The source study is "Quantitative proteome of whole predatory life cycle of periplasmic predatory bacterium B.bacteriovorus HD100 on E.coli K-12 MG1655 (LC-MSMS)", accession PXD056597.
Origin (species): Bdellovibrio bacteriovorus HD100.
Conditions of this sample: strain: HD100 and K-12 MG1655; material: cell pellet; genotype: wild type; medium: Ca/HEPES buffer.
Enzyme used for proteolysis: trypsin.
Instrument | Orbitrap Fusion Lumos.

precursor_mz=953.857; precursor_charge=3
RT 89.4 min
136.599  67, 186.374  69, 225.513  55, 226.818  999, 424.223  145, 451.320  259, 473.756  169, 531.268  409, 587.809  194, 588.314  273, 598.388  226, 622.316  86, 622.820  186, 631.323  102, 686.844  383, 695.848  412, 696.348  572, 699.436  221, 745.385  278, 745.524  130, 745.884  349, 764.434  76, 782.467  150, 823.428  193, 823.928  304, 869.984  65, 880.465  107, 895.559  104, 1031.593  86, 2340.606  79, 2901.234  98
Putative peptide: (tmtpro)-YHQNVDLSEVVGLAALM(ox)TFK(tmtpro), probability 99%
Modified residues: a TMTpro tag on the N-terminus, oxidation on M17 and a TMTpro tag on K20
Calculated mass: 2858.5497 Da
Source protein: Glutamate dehydrogenase (Bd0717, Q6MPX2)
Observed mass: 2858.549 Da
Residues the ladder does not order: Y1-N4, V11-G12, L13-M17
Peak assignments: 424.223 (b4^2+), 451.320 (y1), 473.756 (b5^2+), 531.268 (b6^2+), 587.809 (b7^2+), 588.314 (b7^2+ 13C), 598.388 (y2), 622.316 (b8-H2O^2+), 622.820 (b8-NH3^2+), 631.323 (b8^2+), 686.844 (b9-H2O^2+), 695.848 (b9^2+), 696.348 (b9^2+ 13C), 699.436 (y3), 745.385 (b10^2+), 745.884 (b10^2+ 13C), 782.467 (y4-CH4SO), 823.428 (b12^2+), 823.928 (b12^2+ 13C), 895.559 (y5-CH4SO)